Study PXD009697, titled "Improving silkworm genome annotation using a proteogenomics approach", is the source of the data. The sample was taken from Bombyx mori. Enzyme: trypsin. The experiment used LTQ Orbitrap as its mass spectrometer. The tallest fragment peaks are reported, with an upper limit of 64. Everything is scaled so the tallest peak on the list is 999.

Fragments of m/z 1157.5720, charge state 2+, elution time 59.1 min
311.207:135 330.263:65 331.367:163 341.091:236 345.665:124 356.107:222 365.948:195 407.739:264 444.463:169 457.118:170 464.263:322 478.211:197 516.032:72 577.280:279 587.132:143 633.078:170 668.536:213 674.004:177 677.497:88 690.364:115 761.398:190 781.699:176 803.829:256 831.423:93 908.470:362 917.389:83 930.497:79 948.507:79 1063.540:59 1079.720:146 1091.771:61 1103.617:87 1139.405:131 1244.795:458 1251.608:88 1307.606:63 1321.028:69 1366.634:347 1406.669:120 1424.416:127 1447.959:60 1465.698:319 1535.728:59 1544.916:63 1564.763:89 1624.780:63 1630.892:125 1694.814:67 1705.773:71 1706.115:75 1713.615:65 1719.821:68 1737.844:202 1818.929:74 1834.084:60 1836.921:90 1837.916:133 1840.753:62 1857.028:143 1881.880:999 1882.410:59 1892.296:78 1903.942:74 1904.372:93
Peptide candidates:
1) TFLSTAQ[Deamidated]VVDDQ[Deamidated]VFAIVSDEK 0.90
Mods: deamidation on Q7 and deamidation on Q12; Formula: C103H160N22O38; Explained intensity: 32%; Cleavages seen: 10 of 20; Organism: Bombyx mori; Order not shown by the fragments: T1-Q7, D11-Q12, S18-K21
Identified fragments:
m/z 478.211: y4
m/z 577.280: y5
m/z 690.364: y6
m/z 761.398: y7
m/z 831.423: b8-H2O
m/z 908.470: y8
m/z 930.497: b9-H2O
m/z 948.507: b9
m/z 1063.540: b10
m/z 1251.608: y11
m/z 1307.606: b12
m/z 1366.634: y12
m/z 1406.669: b13
m/z 1465.698: y13
m/z 1535.728: b14-H2O
m/z 1564.763: y14
m/z 1624.780: b15
m/z 1719.821: b16-H2O
m/z 1737.844: b16
m/z 1818.929: b17-H2O
m/z 1836.921: b17
m/z 1837.916: b17+i